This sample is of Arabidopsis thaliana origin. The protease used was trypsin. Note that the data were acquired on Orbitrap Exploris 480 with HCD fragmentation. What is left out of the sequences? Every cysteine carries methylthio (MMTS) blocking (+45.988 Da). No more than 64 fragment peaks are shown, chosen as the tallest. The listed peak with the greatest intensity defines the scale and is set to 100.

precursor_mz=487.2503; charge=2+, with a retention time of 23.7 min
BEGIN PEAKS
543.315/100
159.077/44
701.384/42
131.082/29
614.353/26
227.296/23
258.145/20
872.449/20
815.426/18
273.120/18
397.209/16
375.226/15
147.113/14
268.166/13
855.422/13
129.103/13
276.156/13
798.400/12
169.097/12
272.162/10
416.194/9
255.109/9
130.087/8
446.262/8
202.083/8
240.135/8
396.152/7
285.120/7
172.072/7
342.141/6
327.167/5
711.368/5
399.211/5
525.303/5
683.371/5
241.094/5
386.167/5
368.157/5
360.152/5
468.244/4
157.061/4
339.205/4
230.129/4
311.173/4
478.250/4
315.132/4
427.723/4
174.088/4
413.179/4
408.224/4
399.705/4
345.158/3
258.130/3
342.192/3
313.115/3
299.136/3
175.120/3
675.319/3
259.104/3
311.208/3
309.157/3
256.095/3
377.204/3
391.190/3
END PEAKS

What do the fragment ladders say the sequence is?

The uncharged mass of the precursor at m/z 487.2503 (2+) is 972.486 Da.

y ladder, starting at 19.018 for water plus a proton, read from the C-terminus:
y1 147.113: +128.095 = K
y2 276.156: +129.043 = E
y3 375.226: +99.070 = V
y4 446.262: +71.036 = A
y5 543.315: +97.053 = P
y6 614.353: +71.038 = A
y7 701.384: +87.031 = S
y8 815.426: +114.042 = N
y9 872.449: +57.023 = G
Step from the last y ion to MH+: 101.04 = T

We read the b series from the N-terminus, starting from a proton (1.007):
b2 159.077: +158.070 = a gap consistent with A + S, or G + T
b3 273.120: +114.043 = N
b4 360.152: +87.032 = S

Matched peptide: TGNSAPAVEK. Calculated mass: 972.488 Da.

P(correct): 99%
Fragment matches:
129.103 → y1-H2O
130.087 → y1-NH3
131.082 → a2
147.113 → y1
159.077 → b2
169.097 → internal AP
172.072 → internal GN
174.088 → internal NS-CO
202.083 → internal NS
240.135 → internal APA
241.094 → internal GNS-H2O
255.109 → b3-H2O
256.095 → b3-NH3
258.145 → y2-H2O
259.104 → internal GNS
268.166 → internal PAV
272.162 → y5(2+)
273.120 → b3
276.156 → y2
327.167 → internal SAPA
339.205 → internal APAV
342.141 → b4-H2O
342.192 → y7-H2O(2+)
360.152 → b4
375.226 → y3
397.209 → internal PAVE
399.211 → y8-H2O(2+)
399.705 → y8-NH3(2+)
413.179 → b5-H2O
427.723 → y9-H2O(2+)
446.262 → y4
478.250 → parent-H2O(2+)
525.303 → y5-H2O
543.315 → y5
614.353 → y6
683.371 → y7-H2O
701.384 → y7
798.400 → y8-NH3
815.426 → y8
855.422 → y9-NH3
872.449 → y9